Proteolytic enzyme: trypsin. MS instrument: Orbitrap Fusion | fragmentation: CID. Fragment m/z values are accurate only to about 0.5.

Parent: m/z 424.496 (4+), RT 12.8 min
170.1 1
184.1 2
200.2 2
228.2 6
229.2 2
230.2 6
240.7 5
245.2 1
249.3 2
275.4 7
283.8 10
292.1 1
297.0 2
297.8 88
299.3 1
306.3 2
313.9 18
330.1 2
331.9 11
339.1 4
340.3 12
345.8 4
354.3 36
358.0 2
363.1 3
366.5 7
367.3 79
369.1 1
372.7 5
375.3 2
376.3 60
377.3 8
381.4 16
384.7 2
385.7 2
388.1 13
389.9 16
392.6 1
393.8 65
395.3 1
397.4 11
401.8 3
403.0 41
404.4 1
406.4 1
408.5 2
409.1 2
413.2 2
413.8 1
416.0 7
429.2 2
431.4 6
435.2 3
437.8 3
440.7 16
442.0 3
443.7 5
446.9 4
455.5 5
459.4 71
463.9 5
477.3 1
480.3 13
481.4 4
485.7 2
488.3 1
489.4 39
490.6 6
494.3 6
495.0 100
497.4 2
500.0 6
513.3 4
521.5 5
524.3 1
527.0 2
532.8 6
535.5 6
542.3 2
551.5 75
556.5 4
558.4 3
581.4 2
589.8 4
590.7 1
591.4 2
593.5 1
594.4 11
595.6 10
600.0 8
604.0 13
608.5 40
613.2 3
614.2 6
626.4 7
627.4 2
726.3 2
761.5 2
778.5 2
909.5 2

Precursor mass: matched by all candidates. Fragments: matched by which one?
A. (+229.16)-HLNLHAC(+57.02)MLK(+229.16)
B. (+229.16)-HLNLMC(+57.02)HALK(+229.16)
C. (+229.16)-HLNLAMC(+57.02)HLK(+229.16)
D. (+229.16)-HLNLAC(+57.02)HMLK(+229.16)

The answer is (+229.16)-HLNLAMC(+57.02)HLK(+229.16), option C.

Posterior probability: 99%
Fragment assignments: 240.7 b2++ | 297.8 b3++ | 313.9 y3++ | 354.3 b4++ | 367.3 b1 | 376.3 y1 | 377.3 y1 M+1 | 389.9 b5++ | 393.8 y4++ | 403.0 b8+++ | 440.7 b9+++ | 459.4 y5++ | 480.3 b2 | 481.4 b2 M+1 | 489.4 y2 | 490.6 y2 M+1 | 495.0 y6++ | 551.5 y7++ | 594.4 b3 | 604.0 b8++ | 608.5 y8++ | 626.4 y3 | 627.4 y3 M+1